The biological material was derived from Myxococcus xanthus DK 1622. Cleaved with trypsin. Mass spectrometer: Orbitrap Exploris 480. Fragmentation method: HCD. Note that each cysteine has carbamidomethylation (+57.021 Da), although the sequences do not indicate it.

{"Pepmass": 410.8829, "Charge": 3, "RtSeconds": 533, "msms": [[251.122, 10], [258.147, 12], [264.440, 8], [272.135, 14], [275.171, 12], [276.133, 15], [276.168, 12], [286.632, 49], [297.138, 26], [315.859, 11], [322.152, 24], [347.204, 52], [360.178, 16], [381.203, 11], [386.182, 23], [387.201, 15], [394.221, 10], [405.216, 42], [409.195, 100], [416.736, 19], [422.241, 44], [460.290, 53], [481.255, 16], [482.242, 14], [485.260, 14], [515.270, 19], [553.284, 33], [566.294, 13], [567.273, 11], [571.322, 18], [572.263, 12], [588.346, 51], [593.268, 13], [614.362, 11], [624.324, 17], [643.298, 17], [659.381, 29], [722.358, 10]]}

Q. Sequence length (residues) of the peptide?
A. Peptide length = 10 residues.

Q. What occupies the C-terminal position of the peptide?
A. R, that is, arginine.

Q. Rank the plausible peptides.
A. RDHYAQLATR 0.99

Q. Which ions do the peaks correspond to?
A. 276.168 = y2 | 347.204 = y3 | 460.290 = y4 | 588.346 = y5 | 659.381 = y6 | 272.135 = b2 | 409.195 = b3 | 572.263 = b4 | 286.632 = b4^2 | 643.298 = b5 | 322.152 = b5^2 | 386.182 = b6^2 | 571.322 = y5-NH3 | 381.203 = a3